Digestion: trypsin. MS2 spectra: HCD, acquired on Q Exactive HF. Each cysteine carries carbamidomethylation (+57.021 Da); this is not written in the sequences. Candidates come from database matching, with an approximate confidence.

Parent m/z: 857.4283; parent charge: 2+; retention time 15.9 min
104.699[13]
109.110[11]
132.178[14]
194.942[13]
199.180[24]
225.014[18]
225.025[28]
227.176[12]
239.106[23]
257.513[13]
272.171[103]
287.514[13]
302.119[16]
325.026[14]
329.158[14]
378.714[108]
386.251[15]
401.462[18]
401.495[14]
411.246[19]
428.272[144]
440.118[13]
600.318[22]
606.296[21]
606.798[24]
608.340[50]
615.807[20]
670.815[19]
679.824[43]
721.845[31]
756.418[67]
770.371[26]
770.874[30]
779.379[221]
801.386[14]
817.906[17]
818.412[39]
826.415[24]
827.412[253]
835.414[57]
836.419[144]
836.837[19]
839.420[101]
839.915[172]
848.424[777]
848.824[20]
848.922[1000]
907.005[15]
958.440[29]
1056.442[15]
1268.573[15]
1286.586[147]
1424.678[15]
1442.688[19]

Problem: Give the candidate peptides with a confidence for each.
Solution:
  LIEEQETDRGDRPR [high]

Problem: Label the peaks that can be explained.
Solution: y2 +PR 272.171; y3 +R 428.272; y5 +GD 600.318; y6 +R 756.418; y11++ 679.824; b2 +LI 227.176; b8 958.440; b11 +RGD 1286.586; b12 +R 1442.688; b12++ 721.845; b13++ +P 770.371; y3-NH3 411.246; y10-H2O++ 606.296; y10-NH3++ 606.798; y11-H2O++ 670.815; b11-H2O 1268.573; b12-H2O 1424.678; a2 199.180; precursor-H2O++ 848.424; precursor-NH3++ 848.922; int. DRG 329.158; b13++ M+1 770.874

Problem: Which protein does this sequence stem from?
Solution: Photosynthetic NDH subunit of lumenal location 5, chloroplastic (PNSL5, Q9ASS6, Arabidopsis thaliana), residues 230 to 243.

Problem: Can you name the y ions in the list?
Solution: y2, y3, y5, y6 and y11.

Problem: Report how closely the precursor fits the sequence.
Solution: theoretical_mz=857.4294; error=-1.2 ppm.

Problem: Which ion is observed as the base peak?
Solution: m/z 848.922 is assigned as precursor-NH3++, that is, the whole peptide after loss of ammonia.